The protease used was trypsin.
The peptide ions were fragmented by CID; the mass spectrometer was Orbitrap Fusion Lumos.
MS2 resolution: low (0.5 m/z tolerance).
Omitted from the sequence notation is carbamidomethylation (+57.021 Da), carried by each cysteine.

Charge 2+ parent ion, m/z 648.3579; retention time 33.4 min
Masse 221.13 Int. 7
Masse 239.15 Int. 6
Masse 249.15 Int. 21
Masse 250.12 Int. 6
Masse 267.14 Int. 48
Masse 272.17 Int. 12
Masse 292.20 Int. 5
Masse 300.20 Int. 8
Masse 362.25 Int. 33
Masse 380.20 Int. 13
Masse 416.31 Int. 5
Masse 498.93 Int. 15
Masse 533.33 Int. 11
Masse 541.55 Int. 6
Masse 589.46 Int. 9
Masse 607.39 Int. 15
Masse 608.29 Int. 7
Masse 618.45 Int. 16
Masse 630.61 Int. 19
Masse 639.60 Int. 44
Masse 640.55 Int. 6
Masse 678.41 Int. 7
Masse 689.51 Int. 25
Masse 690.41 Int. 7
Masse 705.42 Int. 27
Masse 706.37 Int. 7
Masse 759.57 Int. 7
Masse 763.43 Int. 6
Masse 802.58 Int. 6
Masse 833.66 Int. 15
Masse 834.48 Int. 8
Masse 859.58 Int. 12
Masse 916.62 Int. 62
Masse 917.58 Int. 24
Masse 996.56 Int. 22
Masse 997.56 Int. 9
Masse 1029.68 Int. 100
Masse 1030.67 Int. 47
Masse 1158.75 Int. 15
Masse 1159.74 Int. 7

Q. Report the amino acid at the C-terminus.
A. Arginine, written R.

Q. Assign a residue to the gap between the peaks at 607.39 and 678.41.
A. Taking the difference yields 71.02, in agreement with alanine (A), residue mass 71.04.

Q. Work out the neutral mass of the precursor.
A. A neutral mass of 1294.701 Da follows from (m/z − 1.00728) × 2.

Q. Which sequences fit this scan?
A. HEIGGLATTLAGR, 99%

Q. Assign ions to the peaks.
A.
239.15  a(2)
249.15  b(2)-H2O
267.14  b(2)
362.25  b(3)-H2O
380.20  b(3)
416.31  y(4)
589.46  b(6)-H2O
607.39  b(6)
608.29  b(6) iso1
618.45  y(6)
639.60  precursor-H2O^2+
678.41  b(7)
689.51  y(7)
690.41  y(7) iso1
802.58  y(8)
859.58  y(9)
916.62  y(10)
917.58  y(10) iso1
1029.68  y(11)
1030.67  y(11) iso1
1158.75  y(12)
1159.74  y(12) iso1

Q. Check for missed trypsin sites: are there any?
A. Zero.

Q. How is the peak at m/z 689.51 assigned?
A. The signal at m/z 689.51 is annotated y(7): the last 7 residues (ATTLAGR), charge 1+.

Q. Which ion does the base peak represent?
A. mz=1029.68; ion=y(11); description=the last 11 residues (IGGLATTLAGR), charge 1+